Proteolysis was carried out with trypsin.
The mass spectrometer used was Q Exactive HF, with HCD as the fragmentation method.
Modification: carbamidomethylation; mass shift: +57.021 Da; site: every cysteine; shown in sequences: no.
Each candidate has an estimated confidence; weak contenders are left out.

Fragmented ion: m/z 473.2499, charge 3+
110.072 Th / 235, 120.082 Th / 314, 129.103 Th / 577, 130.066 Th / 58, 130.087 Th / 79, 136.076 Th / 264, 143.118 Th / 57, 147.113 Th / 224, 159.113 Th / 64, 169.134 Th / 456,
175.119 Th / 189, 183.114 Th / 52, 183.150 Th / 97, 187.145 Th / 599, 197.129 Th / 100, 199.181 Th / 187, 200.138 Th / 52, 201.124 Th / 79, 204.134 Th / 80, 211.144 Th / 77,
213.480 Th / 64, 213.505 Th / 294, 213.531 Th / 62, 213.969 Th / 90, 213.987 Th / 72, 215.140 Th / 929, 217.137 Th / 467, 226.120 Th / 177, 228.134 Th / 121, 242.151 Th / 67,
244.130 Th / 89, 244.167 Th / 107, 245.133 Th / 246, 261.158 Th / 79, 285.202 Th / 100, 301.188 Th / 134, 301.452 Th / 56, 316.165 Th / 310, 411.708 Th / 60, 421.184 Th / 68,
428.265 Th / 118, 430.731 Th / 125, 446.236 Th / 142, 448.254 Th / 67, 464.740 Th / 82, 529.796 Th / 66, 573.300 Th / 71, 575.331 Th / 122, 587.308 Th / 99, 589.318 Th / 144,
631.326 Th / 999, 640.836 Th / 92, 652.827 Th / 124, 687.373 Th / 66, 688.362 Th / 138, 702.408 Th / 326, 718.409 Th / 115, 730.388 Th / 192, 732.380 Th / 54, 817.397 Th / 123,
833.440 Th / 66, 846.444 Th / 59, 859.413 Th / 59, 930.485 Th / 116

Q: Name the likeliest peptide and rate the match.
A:
1. LMDKLEEIANNK | very strong, 99%

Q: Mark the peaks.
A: 147.113 (y1); 261.158 (y2); 446.236 (y4); 688.362 (y6); 817.397 (y7); 930.485 (y8); 529.796 (y9^2); 587.308 (y10^2); 652.827 (y11^2); 245.133 (b2); 730.388 (b6); 859.413 (b7); 129.103 (y1-H2O); 130.087 (y1-NH3); 244.130 (y2-NH3); 217.137 (a2)